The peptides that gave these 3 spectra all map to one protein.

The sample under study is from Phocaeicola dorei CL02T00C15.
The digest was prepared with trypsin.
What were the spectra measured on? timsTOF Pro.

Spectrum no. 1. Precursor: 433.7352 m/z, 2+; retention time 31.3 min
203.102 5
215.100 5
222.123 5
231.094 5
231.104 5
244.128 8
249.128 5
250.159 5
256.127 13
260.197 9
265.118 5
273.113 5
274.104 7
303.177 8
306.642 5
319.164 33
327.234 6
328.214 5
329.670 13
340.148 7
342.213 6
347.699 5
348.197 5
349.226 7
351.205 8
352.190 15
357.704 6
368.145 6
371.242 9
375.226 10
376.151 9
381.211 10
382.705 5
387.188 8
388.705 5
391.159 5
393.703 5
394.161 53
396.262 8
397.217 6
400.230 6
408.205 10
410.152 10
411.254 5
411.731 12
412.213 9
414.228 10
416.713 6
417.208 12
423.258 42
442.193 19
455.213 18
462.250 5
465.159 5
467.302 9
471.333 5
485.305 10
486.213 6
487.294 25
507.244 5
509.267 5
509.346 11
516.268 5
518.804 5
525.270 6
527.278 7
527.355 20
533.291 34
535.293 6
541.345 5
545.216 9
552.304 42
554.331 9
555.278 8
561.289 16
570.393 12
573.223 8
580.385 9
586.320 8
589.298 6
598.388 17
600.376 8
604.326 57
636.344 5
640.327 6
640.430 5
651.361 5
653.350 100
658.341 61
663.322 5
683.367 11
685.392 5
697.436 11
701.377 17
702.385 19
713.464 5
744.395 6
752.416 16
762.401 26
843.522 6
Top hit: NVTEYLK
Estimated probability: 95%
Interpreted peaks: y5 at 653.350 | y3 at 423.258 | y4 at 552.304 | y6 at 752.416 | y2 at 260.197

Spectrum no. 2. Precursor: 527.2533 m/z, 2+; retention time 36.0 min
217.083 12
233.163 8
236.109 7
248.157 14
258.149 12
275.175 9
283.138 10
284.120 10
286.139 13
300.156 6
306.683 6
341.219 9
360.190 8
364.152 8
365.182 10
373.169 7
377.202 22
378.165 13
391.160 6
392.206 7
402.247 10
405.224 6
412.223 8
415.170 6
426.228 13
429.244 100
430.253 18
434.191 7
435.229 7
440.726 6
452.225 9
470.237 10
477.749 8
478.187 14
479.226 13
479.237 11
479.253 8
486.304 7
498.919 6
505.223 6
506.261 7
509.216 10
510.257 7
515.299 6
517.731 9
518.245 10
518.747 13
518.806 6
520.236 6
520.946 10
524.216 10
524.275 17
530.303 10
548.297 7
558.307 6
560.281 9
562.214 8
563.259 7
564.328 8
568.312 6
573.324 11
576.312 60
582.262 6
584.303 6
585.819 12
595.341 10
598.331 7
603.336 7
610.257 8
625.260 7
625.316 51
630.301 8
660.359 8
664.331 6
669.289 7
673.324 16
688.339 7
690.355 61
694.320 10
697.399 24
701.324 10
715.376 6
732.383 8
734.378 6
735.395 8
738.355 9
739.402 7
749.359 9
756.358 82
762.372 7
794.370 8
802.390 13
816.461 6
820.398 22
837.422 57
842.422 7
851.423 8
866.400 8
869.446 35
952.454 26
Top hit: TDFNFPGQK
Estimated probability: 99%
Interpreted peaks: y4 at 429.244 | y6 at 690.355 | y5 at 576.312 | y7 at 837.422 | y8 at 952.454 | y7-NH3 at 820.398 | y6-NH3 at 673.324 | b4 at 478.187 | prec-NH3²⁺ at 518.747 | b2 at 217.083 | y2-NH3 at 258.149 | internal PGQ at 283.138 | prec-H2O²⁺ at 518.245 | internal DFNF at 524.216 | y2 at 275.175 | y4-NH3 at 412.223 | b3 at 364.152 | b5 at 625.260

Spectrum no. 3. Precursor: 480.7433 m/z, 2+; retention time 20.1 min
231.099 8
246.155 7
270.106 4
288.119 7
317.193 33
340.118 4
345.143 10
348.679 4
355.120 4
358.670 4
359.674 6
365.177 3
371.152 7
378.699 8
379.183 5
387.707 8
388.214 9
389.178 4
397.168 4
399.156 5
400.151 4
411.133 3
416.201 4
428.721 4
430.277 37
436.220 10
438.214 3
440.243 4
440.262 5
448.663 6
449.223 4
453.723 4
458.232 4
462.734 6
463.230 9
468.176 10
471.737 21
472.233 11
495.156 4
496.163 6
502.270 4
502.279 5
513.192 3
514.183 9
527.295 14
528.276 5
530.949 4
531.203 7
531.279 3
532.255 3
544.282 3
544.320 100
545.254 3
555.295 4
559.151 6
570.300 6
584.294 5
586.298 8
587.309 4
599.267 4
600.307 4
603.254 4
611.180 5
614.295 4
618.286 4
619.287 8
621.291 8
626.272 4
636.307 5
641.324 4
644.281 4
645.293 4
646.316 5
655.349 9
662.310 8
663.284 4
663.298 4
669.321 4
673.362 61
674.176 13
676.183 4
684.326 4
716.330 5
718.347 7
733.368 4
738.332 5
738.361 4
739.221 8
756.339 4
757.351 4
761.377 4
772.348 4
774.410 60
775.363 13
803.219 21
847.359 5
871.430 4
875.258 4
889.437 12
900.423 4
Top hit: ADTENIAAR
Estimated probability: 99%
Interpreted peaks: y5 at 544.320 | y6 at 673.362 | y7 at 774.410 | y4 at 430.277 | y3 at 317.193 | prec-H2O²⁺ at 471.737 | y5-NH3 at 527.295 | y8 at 889.437 | prec-NH3²⁺ at 472.233 | internal TEN at 345.143 | y8-H2O²⁺ at 436.220 | b5-NH3 at 514.183 | y6-H2O at 655.349 | y7-H2O²⁺ at 378.699 | internal TE at 231.099 | y7²⁺ at 387.707 | b3 at 288.119 | y2 at 246.155 | b5 at 531.203 | b4-H2O at 399.156 | b3-H2O at 270.106 | b6-H2O at 626.272 | b6 at 644.281 | y8-H2O at 871.430 | b5-H2O at 513.192

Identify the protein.
Phosphoribosylaminoimidazole-succinocarboxamide synthase (purC, A0A5C6LIW6).

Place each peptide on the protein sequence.
TDFNFPGQK (8-16), ADTENIAAR (296-304), NVTEYLK (308-314).

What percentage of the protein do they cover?
Coverage = 25/314 residues = 8%.